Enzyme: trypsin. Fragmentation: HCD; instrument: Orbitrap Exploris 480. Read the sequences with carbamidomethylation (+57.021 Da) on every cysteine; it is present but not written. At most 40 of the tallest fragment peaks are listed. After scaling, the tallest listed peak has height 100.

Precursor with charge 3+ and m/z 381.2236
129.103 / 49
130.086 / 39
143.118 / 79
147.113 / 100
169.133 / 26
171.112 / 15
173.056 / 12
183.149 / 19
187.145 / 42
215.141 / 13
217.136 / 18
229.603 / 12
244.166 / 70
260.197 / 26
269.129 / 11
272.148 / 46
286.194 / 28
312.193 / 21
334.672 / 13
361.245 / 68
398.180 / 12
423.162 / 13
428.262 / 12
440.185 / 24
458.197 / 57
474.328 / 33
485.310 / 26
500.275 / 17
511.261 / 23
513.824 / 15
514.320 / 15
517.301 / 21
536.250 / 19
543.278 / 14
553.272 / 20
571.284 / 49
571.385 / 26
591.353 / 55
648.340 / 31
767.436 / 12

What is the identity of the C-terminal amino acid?
Lysine [K].

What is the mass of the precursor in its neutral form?
By the relation M = (m/z − 1.00728) × 3, M is 1140.649 Da.

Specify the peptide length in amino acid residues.
10 residues.

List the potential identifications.
  DGERLPLTIK (prob. 99%)

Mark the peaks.
129.103 = y1-H2O; 130.086 = y1-NH3; 147.113 = y1; 173.056 = b2; 187.145 = LT-CO internal; 215.141 = LT internal; 229.603 = b4²⁺; 260.197 = y2; 286.194 = y5²⁺; 312.193 = PLT internal; 334.672 = b6²⁺; 361.245 = y3; 440.185 = b4-H2O; 458.197 = b4; 474.328 = y4; 485.310 = y8²⁺; 513.824 = y9²⁺; 553.272 = b5-H2O; 571.284 = b5; 571.385 = y5

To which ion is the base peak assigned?
That peak, m/z 147.113, is y1: the last residue (K), charge 1+.